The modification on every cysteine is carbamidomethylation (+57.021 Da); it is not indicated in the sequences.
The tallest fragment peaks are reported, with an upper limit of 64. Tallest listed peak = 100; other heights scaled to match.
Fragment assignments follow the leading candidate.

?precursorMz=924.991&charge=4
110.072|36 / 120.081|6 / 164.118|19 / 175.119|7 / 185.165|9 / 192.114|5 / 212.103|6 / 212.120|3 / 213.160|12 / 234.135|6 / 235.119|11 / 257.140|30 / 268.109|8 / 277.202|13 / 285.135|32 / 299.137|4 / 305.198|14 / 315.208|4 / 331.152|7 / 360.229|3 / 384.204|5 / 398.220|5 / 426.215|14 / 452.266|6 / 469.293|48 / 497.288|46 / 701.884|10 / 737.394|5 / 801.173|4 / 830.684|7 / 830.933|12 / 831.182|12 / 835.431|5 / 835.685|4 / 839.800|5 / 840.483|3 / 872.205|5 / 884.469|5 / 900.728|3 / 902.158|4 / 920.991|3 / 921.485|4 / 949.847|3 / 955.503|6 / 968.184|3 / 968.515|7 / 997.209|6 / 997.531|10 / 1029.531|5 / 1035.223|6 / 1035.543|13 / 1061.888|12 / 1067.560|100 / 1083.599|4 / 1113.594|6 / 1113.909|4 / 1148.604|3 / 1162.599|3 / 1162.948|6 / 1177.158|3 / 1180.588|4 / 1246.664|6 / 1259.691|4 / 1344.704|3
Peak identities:
175.119: y1+
737.394: y7+
884.469: y8+
955.503: y9+
1083.599: y10+
1246.664: y11+
701.884: y12++
839.800: y22+++
968.184: y27+++
1067.560: y30+++
213.160: b2+
360.229: b3+
497.288: b4+
1180.588: b12+
1177.158: y21-NH3++
185.165: a2+
469.293: a4+
212.103: int. PN
235.119: int. HP
257.140: int. FH-CO
285.135: int. FH
299.137: int. PNS
398.220: int. LFH
110.072: immonium H
120.081: immonium F
968.515: y27+++ isotope
Putative IDs:
  VLFHPNSGAAGEFGALQTVRLERYKAFYITGGAR, fairly confident
PTMs: none
Elemental formula: C169H258N48O46
Explained intensity: 62%
Cleavages seen: 12 of 33
Protein match: Arylsulfatase G (ARSG, Q96EG1)
Protein positions: 405-438
Organism: Homo sapiens
Neutral mass: 3695.935 Da
Residues whose order the peaks leave open: V1-L2, P5-S7, G8-E12, F13-E22, Y28-A33

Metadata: Source species: Homo sapiens. Proteolytic enzyme: trypsin. Precursors were fragmented using HCD.